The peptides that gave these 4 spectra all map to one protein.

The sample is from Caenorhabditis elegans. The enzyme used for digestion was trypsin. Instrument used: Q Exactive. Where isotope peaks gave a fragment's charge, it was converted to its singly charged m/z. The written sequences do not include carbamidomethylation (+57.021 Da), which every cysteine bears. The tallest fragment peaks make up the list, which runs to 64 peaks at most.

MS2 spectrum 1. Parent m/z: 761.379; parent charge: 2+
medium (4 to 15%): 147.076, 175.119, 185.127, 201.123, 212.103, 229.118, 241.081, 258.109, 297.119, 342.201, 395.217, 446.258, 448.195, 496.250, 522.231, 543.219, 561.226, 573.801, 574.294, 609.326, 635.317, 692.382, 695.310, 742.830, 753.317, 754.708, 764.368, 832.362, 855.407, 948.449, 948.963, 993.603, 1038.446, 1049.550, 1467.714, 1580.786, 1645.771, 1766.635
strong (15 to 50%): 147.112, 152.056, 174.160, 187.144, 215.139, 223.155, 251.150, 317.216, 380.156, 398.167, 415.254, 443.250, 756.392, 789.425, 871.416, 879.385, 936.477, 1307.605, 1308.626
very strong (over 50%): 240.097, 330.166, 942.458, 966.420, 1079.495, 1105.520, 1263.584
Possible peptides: {"TLDILSN(deam)ELSQCK": "very high"}
Fragment assignments: y1 147.112, y4 522.231, y5 635.317, y6 764.368, y7 879.385, y8 966.420, y9 1079.495, y11 1307.605, b2 215.139, b3 330.166, b4 443.250, a2 187.144, a4 415.254, int LDI 342.201

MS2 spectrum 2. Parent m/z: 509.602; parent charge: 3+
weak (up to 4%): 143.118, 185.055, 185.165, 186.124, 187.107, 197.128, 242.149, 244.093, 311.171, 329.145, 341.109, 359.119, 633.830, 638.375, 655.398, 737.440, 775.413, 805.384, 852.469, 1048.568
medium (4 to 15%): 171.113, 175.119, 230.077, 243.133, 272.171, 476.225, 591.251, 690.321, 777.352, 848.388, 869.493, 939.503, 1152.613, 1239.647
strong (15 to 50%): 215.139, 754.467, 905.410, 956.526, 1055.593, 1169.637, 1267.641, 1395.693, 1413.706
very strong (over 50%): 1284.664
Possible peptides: {"LEN(deam)NVSDVLNRPR": "high", "LENN(deam)VSDVLNRPR": "very low"}
The fragments leave the site open.
Fragment assignments (best match): y1 175.119, y2 272.171, y5 655.398, y6 754.467, y7 869.493, y8 956.526, y9 1055.593, y10 1169.637, y11 1284.664, y12 1413.706, b2 243.133, y5-NH3 638.375, y6-NH3 737.440, y7-NH3 852.469, y8-NH3 939.503, y10-NH3 1152.613, y11-NH3 1267.641, y11-H2O(2+) 633.830, y12-H2O 1395.693, a2 215.139, int VS 187.107, int N(deam)N 230.077, int N(deam)NV 329.145, int EN(deam)N-H2O 341.109, int EN(deam)N 359.119

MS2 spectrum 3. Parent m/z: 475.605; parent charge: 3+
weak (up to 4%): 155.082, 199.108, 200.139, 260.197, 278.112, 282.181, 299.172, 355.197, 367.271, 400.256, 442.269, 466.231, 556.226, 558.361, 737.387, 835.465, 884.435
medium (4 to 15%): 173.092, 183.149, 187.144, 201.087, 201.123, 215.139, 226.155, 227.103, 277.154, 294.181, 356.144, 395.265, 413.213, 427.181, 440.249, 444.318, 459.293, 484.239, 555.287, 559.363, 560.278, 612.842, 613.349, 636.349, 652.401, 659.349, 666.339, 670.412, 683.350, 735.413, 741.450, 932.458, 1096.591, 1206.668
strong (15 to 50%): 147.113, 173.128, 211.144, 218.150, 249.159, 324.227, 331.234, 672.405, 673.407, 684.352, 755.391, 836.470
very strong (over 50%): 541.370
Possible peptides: {"SLKPEEAEPLLAK": "very high"}
Fragment assignments: y1 147.113, y2 218.150, y3 331.234, y4 444.318, y5 541.370, y6 670.412, y7 741.450, y10 1096.591, y11(2+) 612.842, b2 201.123, b6 684.352, b7 755.391, b8 884.435, y2-H2O 200.139, y6-H2O 652.401, y11-H2O 1206.668, b6-H2O 666.339, b7-H2O 737.387, a2 173.128, int EA-CO 173.092, int PL-CO 183.149, int PE-CO 199.108, int EA 201.087, int PL 211.144, int KP 226.155, int PE 227.103, int PLL 324.227, int KPE 355.197, int PEE 356.144, int PLLA 395.265, int PEEA 427.181, int KPEE 484.239, int PEEAE 556.226, y11(2+) 13C 613.349

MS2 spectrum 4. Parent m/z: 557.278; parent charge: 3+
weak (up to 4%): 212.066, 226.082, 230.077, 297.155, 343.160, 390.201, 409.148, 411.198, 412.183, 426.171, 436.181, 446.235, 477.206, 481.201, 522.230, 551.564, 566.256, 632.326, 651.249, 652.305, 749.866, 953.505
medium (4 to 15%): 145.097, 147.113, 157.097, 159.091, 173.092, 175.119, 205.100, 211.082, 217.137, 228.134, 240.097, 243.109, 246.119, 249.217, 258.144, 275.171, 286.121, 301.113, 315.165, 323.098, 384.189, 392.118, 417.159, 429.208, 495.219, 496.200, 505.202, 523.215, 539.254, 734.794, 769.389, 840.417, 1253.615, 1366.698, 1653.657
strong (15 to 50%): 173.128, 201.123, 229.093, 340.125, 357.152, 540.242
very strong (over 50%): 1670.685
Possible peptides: {"ATMLNDAIAHLEN(deam)QK": "high"}
Fragment assignments: y1 147.113, y2 275.171, y3 390.201, y5 632.326, y6 769.389, y7 840.417, y8 953.505, y11 1253.615, y12 1366.698, b2 173.092, y2-NH3 258.144, b3-H2O 286.121, a2 145.097

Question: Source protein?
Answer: Nuclear anchorage protein 1 (anc-1, Q9N4M4).